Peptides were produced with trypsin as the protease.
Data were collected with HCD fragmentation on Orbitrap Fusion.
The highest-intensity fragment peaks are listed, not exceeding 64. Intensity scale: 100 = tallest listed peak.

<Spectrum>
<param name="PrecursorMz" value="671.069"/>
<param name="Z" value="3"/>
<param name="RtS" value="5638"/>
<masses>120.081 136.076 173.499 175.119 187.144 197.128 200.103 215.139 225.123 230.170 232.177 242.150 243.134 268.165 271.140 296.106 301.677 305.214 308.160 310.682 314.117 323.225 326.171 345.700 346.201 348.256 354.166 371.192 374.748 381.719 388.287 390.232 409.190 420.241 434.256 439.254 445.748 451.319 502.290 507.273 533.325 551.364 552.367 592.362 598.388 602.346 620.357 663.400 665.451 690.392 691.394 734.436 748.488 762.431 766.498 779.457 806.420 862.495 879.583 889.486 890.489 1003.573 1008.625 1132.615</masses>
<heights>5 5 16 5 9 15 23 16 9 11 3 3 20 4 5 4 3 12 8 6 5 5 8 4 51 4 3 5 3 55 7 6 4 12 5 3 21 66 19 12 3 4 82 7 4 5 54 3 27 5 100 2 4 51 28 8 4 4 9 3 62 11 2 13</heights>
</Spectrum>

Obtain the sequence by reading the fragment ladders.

Precursor m/z 671.069 at 3+ works out to 2010.185 Da neutral mass.

Take water plus a proton (19.018) as the start and read the y series from the C-terminus:
y1 451.319: +432.301 = K(+304.21)
y2 552.367: +101.048 = T
y3 665.451: +113.084 = L/I
y4 766.498: +101.047 = T
y5 879.583: +113.085 = L/I
y6 1008.625: +129.042 = E
From the last y ion up to MH+: 1002.57 = an unassigned stretch

b ladder, read from the N-terminal end, beginning with a proton (1.007):
b1 420.241: +419.234 = D with the terminal +304.21
b2 507.273: +87.032 = S
b3 620.357: +113.084 = L/I
b4 691.394: +71.037 = A
b5 762.431: +71.037 = A
b6 890.489: +128.058 = Q
b7 1003.573: +113.084 = L/I
b8 1132.615: +129.042 = E

The match is [TMTpro]-DSLAAQLEITLTK[TMTpro] (calculated mass 2010.186 Da). The steps do not tell L from I, so the letters chosen there are not shown by the ladders.

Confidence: very high, 99%
Ion assignments:
691.394 → b4+
552.367 → y2+
451.319 → y1+
890.489 → b6+
620.357 → b3+
762.431 → b5+
766.498 → y4+
665.451 → y3+
200.103 → internal AQ
243.134 → internal LE
215.139 → internal IT
197.128 → internal IT-H2O
1132.615 → b8+
507.273 → b2+
420.241 → b1+
305.214 → intact tag
1003.573 → b7+
225.123 → internal LE-H2O
187.144 → internal IT-CO
879.583 → y5+
592.362 → a3+
271.140 → internal AAQ
602.346 → b3-H2O+
371.192 → internal QLE
748.488 → y4-H2O+
862.495 → a6+
374.748 → y4-H2O++
242.150 → internal QL
663.400 → a4+
734.436 → a5+
1008.625 → y6+